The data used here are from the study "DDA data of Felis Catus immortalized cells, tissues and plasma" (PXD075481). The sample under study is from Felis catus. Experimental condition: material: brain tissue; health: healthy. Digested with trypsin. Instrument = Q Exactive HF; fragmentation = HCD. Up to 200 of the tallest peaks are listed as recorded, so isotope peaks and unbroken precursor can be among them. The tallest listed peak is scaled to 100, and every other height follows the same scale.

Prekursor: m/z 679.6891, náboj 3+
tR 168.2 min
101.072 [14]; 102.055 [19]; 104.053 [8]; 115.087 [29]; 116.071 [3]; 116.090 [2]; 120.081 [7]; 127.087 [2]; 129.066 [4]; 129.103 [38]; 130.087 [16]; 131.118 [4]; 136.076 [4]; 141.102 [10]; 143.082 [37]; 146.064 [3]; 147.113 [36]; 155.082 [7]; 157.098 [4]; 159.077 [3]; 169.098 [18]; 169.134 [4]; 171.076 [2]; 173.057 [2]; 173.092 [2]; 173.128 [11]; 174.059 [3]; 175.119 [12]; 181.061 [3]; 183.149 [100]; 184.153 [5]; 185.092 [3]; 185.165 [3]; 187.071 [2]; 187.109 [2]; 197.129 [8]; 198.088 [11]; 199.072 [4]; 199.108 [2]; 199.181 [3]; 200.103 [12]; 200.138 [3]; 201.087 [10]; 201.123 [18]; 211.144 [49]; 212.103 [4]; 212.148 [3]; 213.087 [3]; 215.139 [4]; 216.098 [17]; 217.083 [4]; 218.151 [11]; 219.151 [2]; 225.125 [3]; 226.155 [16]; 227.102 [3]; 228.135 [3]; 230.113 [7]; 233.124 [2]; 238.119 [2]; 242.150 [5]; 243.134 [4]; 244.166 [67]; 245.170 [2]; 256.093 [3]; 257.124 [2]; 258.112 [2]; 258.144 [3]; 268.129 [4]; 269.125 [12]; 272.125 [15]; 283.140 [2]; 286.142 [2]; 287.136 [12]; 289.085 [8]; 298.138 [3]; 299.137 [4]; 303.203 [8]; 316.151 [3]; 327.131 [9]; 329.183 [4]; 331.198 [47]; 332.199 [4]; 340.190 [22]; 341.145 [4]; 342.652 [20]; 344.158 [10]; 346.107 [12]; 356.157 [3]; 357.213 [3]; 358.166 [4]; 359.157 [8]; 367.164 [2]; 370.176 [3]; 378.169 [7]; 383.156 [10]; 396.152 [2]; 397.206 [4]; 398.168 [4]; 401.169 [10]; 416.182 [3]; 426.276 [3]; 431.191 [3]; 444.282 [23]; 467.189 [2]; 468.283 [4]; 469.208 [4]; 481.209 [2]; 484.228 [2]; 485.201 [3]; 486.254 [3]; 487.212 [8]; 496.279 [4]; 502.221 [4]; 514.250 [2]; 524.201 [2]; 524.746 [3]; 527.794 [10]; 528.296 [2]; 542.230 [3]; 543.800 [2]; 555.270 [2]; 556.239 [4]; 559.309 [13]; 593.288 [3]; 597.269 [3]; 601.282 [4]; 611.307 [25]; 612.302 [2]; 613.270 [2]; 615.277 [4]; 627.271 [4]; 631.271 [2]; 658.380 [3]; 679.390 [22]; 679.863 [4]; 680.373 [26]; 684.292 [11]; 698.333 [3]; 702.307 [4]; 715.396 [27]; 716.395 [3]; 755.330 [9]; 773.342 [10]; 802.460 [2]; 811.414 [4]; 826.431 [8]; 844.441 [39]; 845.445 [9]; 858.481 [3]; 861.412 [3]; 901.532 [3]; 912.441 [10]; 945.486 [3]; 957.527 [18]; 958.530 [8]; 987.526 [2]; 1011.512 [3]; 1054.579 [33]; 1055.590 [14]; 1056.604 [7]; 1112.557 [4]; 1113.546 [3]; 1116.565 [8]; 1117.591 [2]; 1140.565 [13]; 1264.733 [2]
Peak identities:
ion	m/z
y1	147.11
y2	244.17
y3	331.20
y4	444.28
y5	559.31
y6	658.38
y7	715.40
y8	844.44
y9	957.53
y10	1054.58
y10²⁺	527.79
b2	143.08
b3	272.13
b4	359.16
b5	416.18
b6	487.21
b7	615.28
b8	702.31
b9	773.34
y1-H2O	129.10
y1-NH3	130.09
y2-H2O	226.16
y3-H2O²⁺	157.10
y4-H2O	426.28
y8-H2O	826.43
b4-H2O	341.15
b5-H2O	398.17
b6-H2O	469.21
b7-H2O	597.27
b8-H2O	684.29
b9-H2O	755.33
a2	115.09
int GA	129.07
int AP-CO	141.10
int SA	159.08
int AP	169.10
int AE-CO	173.09
int IS-CO	173.13
int PL-CO	183.15
int SP	185.09
int EG	187.07
int QS-H2O	198.09
int ES-H2O	199.07
int AQ	200.10
int AE	201.09
int IS	201.12
int PL	211.14
int LE-CO	215.14
int QS	216.10
int ES	217.08
int LE-H2O	225.13
int LE	243.13
int GAQ	257.12
int EGV-H2O	268.13
int AQS-H2O	269.13
int EGV	286.14
int AQS	287.14
int DIS-H2O	298.14
int DIS	316.15
int SGAQ	344.16
int PLEG	397.21
int EGVD	401.17
int PLEGV	496.28
int PLEGVD	611.31
imm Q	101.07
imm E	102.06
a2 13C	116.09
int PL-CO 13C	184.15
int PL 13C	212.15
y2 13C	245.17
y3 13C	332.20
y10²⁺ 13C	528.30
y7 13C	716.40
y8 13C	845.45
y9 13C	958.53
y10 13C	1055.59
ID: AAESGAQSAPLPLEGVDISPK
Posterior probability: 0.99
Other possibilities: none
Modifications: none
Elemental formula: C88H145N23O32
Theoretical neutral mass: 2036.0426 Da
Mass error: +1.4 ppm
Explained intensity: 70%
Species: Felis catus
Precursor neutral mass: 2036.045 Da